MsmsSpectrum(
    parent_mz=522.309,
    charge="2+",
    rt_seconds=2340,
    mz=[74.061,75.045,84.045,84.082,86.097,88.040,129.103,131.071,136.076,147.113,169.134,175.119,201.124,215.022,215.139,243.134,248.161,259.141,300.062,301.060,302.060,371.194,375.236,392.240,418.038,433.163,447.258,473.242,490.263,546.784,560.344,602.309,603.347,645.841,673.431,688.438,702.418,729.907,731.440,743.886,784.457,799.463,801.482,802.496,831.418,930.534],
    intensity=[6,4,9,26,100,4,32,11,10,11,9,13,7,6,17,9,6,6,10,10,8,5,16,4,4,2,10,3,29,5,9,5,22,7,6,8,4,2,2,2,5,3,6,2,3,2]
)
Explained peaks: 147.11 is y1, 248.16 is y2, 447.26 is y4, 560.34 is y5, 673.43 is y6, 801.48 is y7, 930.53 is y8, 243.13 is b2, 371.19 is b3, 129.10 is y1-H2O, 784.46 is y7-NH3, 392.24 is y7-H2O^2, 215.14 is a2, 74.06 is imm T, 84.05 is imm E-H2O, 84.08 is imm K-NH3, 86.10 is imm L/I
Candidate sequences: {"LEQLLAQTK": "99%"}
Elemental formula: C46H82N12O15; Theoretical neutral mass: 1042.6023 Da; Intensity explained: 54%; Protein: Chromatin remodeling protein (PF3D7_1104200, Q8IIW0); Residues: 255-263; Measured neutral mass: 1042.603 Da; Residues whose order the peaks leave open: A6-Q7

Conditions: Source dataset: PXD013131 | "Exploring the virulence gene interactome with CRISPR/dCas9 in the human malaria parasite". The analysed material came from Plasmodium falciparum 3D7. The sample: strain: 3D7. The digestion used trypsin. The instrument was Q Exactive HF-X, and the fragmentation method was HCD.